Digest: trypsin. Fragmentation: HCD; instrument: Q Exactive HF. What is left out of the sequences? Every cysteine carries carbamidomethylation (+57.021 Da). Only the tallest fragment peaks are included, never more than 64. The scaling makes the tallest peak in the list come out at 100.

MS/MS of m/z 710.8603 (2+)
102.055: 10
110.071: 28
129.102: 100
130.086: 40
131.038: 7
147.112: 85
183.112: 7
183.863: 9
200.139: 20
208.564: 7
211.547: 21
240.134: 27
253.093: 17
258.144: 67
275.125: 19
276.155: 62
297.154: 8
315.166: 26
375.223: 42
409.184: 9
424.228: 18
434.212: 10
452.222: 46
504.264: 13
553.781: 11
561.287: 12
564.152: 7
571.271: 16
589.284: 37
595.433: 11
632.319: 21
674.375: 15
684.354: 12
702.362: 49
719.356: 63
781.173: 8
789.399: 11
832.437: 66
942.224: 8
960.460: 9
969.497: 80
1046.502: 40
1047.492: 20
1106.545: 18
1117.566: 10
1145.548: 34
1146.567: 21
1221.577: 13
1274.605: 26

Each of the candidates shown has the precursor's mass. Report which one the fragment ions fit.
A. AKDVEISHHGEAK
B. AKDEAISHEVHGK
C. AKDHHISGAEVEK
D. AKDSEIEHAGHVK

Answer: C

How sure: firm
Explained peaks:
147.112	y1
276.155	y2
375.223	y3
504.264	y4
632.319	y6
719.356	y7
832.437	y8
969.497	y9
1106.545	y10
553.781	y10(2+)
1221.577	y11
200.139	b2
315.166	b3
452.222	b4
589.284	b5
702.362	b6
789.399	b7
1046.502	b10
1274.605	b12
129.102	y1-H2O
130.086	y1-NH3
258.144	y2-H2O
183.112	b2-NH3
297.154	b3-H2O
434.212	b4-H2O
571.271	b5-H2O
684.354	b6-H2O
424.228	a4
561.287	a5
674.375	a6
253.093	int DH
275.125	int HH
102.055	immonium E
110.071	immonium H